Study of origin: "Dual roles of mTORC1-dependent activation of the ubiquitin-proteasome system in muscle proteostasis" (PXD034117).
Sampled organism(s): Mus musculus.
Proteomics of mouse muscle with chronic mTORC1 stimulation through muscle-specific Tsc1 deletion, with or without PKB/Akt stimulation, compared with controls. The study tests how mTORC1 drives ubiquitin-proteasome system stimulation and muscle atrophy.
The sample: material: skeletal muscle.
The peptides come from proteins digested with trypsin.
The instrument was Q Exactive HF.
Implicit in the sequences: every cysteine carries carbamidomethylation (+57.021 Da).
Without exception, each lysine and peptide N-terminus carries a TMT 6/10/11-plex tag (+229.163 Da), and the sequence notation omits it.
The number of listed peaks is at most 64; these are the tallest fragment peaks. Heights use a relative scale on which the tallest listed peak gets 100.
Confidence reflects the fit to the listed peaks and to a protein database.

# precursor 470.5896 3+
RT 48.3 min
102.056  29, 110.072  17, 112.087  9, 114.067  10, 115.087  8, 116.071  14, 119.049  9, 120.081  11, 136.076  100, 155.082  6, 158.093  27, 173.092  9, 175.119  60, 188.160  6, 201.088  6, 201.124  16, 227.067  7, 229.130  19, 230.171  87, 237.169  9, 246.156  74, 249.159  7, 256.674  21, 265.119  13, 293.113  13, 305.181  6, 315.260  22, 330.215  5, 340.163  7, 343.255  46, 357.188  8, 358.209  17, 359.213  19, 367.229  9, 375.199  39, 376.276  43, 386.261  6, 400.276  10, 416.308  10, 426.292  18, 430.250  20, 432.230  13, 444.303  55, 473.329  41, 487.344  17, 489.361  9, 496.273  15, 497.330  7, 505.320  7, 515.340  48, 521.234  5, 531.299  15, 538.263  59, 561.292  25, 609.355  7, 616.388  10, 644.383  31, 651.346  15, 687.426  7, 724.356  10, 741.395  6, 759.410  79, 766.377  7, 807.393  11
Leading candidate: LTAEDLYEAR
P(correct): 99%
Alternatives: none found
Chemical formula: C59[13C]4H101N14[15N]O21
Mass error: +4.9 ppm
Matched intensity: 68%
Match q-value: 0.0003
Neutral mass: 1408.747 Da
Order not shown by the fragments: none
Assignments: 102.056 -> E immonium, 112.087 -> R-NH3 immonium, 136.076 -> Y immonium, 155.082 -> int. TA-H2O, 158.093 -> y1-NH3, 173.092 -> int. TA, 175.119 -> y1, 201.088 -> int. AE, 229.130 -> y2-NH3, 230.171 -> intact tag, 246.156 -> y2, 265.119 -> int. YE-CO, 293.113 -> int. YE, 315.260 -> a1, 343.255 -> b1, 357.188 -> y3-H2O, 375.199 -> y3, 416.308 -> a2, 426.292 -> b2-H2O, 444.303 -> b2, 487.344 -> a3, 497.330 -> b3-H2O, 515.340 -> b3, 521.234 -> y4-NH3, 538.263 -> y4, 616.388 -> a4, 644.383 -> b4, 651.346 -> y5, 741.395 -> b5-H2O, 759.410 -> b5, 766.377 -> y6